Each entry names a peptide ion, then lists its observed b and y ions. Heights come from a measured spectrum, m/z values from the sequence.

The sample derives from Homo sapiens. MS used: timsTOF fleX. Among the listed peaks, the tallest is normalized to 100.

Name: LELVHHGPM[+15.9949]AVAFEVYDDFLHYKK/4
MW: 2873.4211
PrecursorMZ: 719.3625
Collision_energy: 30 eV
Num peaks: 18
438.271 39 y3
515.761 79 b9++
614.803 59 y9++
664.338 48 y10++
688.414 76 y5
709.866 100 b13++
729.404 50 b6
774.387 25 b14++
802.393 10 y12++
823.922 53 b15++
835.482 21 y6
887.446 48 y14++
922.965 64 y15++
950.509 61 y7
1065.536 43 y8
1073.519 47 y18++
1228.600 42 y9
1327.668 44 y10

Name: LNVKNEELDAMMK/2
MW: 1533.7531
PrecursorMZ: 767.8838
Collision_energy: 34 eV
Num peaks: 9
455.298 68 b4
480.231 15 y4
569.341 88 b5
595.258 19 y5
698.383 69 b6
708.342 93 y6
1080.470 100 y9
1208.565 39 y10
1257.614 64 b11

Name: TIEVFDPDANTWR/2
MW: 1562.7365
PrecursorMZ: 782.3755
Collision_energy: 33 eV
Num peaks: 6
361.198 78 y2
647.326 100 y5
705.345 60 b6
859.406 22 y7
974.433 78 y8
1121.501 53 y9

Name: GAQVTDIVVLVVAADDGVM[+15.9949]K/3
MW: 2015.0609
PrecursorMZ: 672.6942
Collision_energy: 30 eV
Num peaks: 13
450.238 57 y4
565.265 23 y5
680.292 38 y6
685.352 30 b7
751.329 34 y7
784.420 53 b8
822.366 69 y8
883.488 65 b9
921.435 40 y9
996.572 100 b10
1020.503 9 y10
1133.587 59 y11
1232.656 44 y12

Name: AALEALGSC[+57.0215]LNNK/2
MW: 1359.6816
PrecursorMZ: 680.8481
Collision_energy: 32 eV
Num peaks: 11
375.199 74 y3
385.208 49 b4
456.245 100 b5
569.329 42 b6
648.313 55 y5
713.383 73 b8
735.345 33 y6
792.367 63 y7
905.451 62 y8
976.488 42 y9
1105.531 43 y10

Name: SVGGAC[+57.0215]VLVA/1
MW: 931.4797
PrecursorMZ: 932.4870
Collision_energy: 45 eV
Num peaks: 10
372.188 51 b5
532.218 42 b6
561.307 45 y5
631.287 100 b7
632.344 21 y6
689.365 40 y7
744.371 78 b8
746.387 41 y8
843.439 48 b9
845.455 18 y9